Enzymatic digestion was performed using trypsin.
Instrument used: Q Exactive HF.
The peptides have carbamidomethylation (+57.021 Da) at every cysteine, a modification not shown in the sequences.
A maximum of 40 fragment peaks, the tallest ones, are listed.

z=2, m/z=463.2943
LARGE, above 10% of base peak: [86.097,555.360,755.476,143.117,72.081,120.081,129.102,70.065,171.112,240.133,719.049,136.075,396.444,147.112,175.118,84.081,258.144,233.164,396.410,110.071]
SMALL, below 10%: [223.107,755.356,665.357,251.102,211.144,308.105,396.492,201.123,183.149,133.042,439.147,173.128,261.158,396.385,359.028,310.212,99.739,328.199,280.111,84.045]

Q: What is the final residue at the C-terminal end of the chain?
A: Arginine [R].

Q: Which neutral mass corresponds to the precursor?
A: 924.574 Da, found by subtracting 1.00728 from the m/z and multiplying the difference by 2.

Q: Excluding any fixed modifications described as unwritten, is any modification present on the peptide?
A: Negative.

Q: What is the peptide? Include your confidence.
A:
1. AVSLPIVAR	very likely, 90%

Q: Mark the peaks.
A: imm P at 70.065, imm V at 72.081, imm L/I at 86.097, a2 at 143.117, b2 at 171.112, int SL-CO at 173.128, y1 at 175.118, int LP-CO at 183.149, int SL at 201.123, int LP at 211.144, b3-H2O at 240.133, b3 at 258.144, int PIV at 310.212, y3-NH3 at 328.199, y5 at 555.360, y7 at 755.476

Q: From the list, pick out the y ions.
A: y1, y5 and y7.

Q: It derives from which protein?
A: Putative sj-Ts4 protein (A0A3Q0KCB2), residues 193 to 201; number of other genes with the same peptide: 1.

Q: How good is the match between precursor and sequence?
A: A theoretical m/z of 463.2951 puts the error at -1.7 ppm.